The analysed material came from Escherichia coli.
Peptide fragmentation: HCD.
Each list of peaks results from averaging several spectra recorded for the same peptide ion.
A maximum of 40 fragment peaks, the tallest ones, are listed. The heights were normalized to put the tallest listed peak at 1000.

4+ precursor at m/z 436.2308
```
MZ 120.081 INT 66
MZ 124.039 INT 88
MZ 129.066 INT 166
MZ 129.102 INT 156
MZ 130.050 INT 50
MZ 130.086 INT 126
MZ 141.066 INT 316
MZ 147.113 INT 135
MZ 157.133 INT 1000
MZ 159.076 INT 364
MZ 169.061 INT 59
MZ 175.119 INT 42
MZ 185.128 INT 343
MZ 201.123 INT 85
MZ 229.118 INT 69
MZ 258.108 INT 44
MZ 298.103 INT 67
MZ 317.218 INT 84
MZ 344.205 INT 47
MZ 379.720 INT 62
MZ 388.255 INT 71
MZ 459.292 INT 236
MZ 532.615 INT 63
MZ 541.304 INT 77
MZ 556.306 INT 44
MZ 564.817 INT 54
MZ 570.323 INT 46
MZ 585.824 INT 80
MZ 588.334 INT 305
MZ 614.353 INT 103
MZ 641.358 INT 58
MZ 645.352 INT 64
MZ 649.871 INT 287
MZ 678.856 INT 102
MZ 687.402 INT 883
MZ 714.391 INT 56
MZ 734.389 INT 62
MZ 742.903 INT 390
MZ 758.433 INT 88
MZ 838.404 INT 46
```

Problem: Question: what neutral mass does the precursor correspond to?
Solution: Applying (m/z − 1.00728) × 4 yields 1740.894 Da.

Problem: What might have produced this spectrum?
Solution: AGEGEAVRVDLNRPMK
Probability: 0.99

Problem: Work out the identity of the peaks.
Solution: 129.066: b2+, 129.102: y1-H2O+, 130.086: y1-NH3+, 147.113: y1+, 258.108: b3+, 379.720: y6++, 556.306: y9-NH3++, 564.817: y9++, 614.353: y10++, 641.358: y11-NH3++, 645.352: y5+, 649.871: y11++, 714.391: y12++, 734.389: y13-NH3++, 742.903: y13++, 758.433: y6+

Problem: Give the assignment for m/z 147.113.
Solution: m/z 147.113 corresponds to y1+, i.e. the last residue (K), charge 1+.

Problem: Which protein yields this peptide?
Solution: Fumarate hydratase class I, aerobic (fumA, P0AC33), residues 353 to 368.

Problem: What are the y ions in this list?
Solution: y1, y5, y6, y9, y10, y11, y12 and y13.

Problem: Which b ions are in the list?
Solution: b2 and b3.